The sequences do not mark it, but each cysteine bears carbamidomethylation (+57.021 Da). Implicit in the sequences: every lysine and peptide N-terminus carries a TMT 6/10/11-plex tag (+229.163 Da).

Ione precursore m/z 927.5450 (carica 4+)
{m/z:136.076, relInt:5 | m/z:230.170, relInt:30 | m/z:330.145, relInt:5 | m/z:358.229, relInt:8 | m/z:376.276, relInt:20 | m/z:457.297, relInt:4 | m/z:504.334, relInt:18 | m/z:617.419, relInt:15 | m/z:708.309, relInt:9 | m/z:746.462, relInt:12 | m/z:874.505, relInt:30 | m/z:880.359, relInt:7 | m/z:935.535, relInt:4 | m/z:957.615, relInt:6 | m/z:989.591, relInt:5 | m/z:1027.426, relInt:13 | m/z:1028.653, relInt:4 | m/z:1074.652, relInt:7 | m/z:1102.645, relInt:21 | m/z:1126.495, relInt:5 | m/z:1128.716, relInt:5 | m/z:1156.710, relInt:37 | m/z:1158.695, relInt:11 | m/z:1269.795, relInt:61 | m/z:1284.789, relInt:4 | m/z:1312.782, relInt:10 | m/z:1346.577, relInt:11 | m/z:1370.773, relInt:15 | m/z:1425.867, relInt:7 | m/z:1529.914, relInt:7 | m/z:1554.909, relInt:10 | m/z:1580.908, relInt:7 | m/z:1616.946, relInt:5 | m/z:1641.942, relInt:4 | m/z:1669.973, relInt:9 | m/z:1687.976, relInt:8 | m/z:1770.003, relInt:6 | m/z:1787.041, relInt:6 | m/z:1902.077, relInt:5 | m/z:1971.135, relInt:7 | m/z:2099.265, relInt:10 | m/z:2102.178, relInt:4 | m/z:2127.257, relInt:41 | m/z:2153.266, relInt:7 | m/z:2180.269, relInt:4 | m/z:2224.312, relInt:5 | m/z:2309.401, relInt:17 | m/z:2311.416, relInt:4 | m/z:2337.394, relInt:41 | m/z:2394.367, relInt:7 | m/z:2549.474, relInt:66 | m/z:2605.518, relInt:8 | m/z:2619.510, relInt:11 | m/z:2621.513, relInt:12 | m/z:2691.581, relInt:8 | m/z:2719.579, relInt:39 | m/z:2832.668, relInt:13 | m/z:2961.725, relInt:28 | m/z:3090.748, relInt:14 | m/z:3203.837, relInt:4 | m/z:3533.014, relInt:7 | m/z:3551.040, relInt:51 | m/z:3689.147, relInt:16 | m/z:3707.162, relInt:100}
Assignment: QVQCKPLLESQKPLPDAVLEELQK [firm, 99%]
Mods: only the fixed ones; Molecular formula: C155[13C]16H288N36[15N]4O47S; Calculated monoisotopic mass: 3706.1514 Da; Error: -0.1 ppm; Bond coverage: 18 of 23; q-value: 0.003; Source protein: Superkiller complex protein 3 (SKIC3, Q6PGP7); Measured neutral mass: 3706.151 Da; Residues whose order the peaks leave open: Q3-K5, P6-L7, P15-D16, A17-V18
Peak annotations: 230.17 -> cleaved tag; 358.23 -> b1; 376.28 -> y1; 457.30 -> b2; 504.33 -> y2; 617.42 -> y3; 746.46 -> y4; 1074.65 -> a5; 1102.65 -> b5; 1158.70 -> y8; 1284.79 -> a7; 1312.78 -> b7; 1370.77 -> y10; 1425.87 -> b8; 1554.91 -> b9; 1580.91 -> y12; 1616.95 -> y22-H2O++; 1641.94 -> b10; 1770.00 -> b11; 2099.27 -> a12; 2127.26 -> b12; 2153.27 -> y15; 2224.31 -> b13; 2309.40 -> a14; 2337.39 -> b14; 2549.47 -> b16; 2605.52 -> y19; 2691.58 -> a18; 2719.58 -> b18; 2832.67 -> b19; 2961.73 -> b20; 3090.75 -> b21; 3203.84 -> b22; 3707.16 -> prec

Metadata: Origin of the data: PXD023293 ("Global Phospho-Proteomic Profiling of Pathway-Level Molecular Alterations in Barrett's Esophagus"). Biological source: Homo sapiens. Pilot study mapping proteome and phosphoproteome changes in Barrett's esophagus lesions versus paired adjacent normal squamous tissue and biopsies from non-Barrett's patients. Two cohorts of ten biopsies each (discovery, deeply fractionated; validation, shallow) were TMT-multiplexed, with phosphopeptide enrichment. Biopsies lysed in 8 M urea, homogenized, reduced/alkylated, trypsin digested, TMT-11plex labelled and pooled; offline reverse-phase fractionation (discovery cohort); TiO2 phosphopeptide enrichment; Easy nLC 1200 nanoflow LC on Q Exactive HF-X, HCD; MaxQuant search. The digestion used trypsin. Mass spectrometer: Q Exactive HF-X. Fragment m/z values are singly charged equivalents where a charge could be assigned, and as recorded otherwise.